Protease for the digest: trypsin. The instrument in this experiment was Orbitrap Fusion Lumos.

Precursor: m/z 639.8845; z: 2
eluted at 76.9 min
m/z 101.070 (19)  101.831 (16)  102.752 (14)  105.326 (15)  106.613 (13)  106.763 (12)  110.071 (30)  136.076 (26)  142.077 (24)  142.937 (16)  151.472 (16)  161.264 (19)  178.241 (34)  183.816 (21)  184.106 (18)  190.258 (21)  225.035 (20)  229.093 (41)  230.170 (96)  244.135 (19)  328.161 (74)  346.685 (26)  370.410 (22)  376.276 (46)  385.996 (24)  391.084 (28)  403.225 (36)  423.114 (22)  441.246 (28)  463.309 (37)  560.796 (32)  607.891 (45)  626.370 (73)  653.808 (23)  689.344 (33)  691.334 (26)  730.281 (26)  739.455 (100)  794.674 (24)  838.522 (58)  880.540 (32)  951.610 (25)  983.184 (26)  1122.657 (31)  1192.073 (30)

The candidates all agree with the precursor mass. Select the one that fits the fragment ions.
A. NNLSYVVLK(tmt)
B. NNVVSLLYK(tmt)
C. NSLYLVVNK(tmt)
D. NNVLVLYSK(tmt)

NNVLVLYSK(tmt), labeled D. In terms of matched b and y ions, the counts are 3 for A, 4 for B, 1 for C and 9 for D.

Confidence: secure, 99%
Peak labels: {"immonium Y": 136.08, "b(2)": 229.09, "whole tag": 230.17, "b(3)": 328.16, "y(1)": 376.28, "b(4)": 441.25, "y(2)": 463.31, "y(3)": 626.37, "y(4)": 739.46, "y(5)": 838.52, "y(6)": 951.61}